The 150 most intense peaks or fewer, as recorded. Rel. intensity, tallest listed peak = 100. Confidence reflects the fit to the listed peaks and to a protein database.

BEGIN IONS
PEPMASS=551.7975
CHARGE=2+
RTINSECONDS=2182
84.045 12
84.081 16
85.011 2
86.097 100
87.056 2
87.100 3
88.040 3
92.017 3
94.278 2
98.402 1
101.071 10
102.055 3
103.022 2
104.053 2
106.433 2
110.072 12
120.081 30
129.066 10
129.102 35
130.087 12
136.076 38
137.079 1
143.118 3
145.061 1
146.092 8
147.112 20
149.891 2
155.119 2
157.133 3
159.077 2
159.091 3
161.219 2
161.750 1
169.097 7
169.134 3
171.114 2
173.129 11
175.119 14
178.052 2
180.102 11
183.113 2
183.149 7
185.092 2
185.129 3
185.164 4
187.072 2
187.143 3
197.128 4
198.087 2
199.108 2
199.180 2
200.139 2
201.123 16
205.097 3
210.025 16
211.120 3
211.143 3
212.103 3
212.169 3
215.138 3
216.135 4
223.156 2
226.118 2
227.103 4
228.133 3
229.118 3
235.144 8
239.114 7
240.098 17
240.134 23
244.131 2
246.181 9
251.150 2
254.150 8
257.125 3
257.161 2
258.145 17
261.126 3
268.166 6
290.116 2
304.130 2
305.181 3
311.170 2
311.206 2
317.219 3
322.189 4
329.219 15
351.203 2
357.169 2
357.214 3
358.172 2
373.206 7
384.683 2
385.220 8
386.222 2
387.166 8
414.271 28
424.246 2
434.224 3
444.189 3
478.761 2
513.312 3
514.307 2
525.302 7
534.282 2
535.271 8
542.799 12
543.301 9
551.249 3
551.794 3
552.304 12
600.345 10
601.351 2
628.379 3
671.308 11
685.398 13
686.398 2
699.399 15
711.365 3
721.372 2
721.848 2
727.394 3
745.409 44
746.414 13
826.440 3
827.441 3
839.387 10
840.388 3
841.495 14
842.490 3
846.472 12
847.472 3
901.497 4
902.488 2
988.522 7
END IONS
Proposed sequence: QQFGVEPAVK
Reliability: high
Formula: C50H79N13O15
Error: -1.3 ppm
Explained intensity: 31%
Cleavages seen: 6 of 9
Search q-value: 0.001
Assigned peaks: y1 (147.112); y2 (246.181); y3 (317.219); y4 (414.271); y7 (699.399); y8 (846.472); b2 (257.125); y1-H2O (129.102); y1-NH3 (130.087); y5-H2O (525.302); y9-H2O++ (478.761); b2-H2O (239.114); b2-NH3 (240.098); b3-NH3 (387.166); b4-NH3 (444.189); b6-H2O (671.308); a1 (101.071); prec-H2O++ (542.799); prec++ (551.794); int(PAV) (268.166); imm E-H2O (84.045); imm K-NH3 (84.081); imm E (102.055); imm F (120.081); prec-H2O++ 13C (543.301); y8 13C (847.472)
Likely co-fragmented peptide: ISGVPITEGTK/2 at m/z 551.31, with b2 (201.123); b3 (258.145); y3 (305.181); b4 (357.214); y4 (434.224); y5 (535.271); y7 (745.409); y9 (901.497)

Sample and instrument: The sample: organism: human gut metagenome; material: feces; clinical group: healthy; extract: protein fraction from sequential DNA/RNA/protein extraction, in-gel tryptic digest. Proteins were digested with trypsin. MS/MS acquired on Q Exactive HF.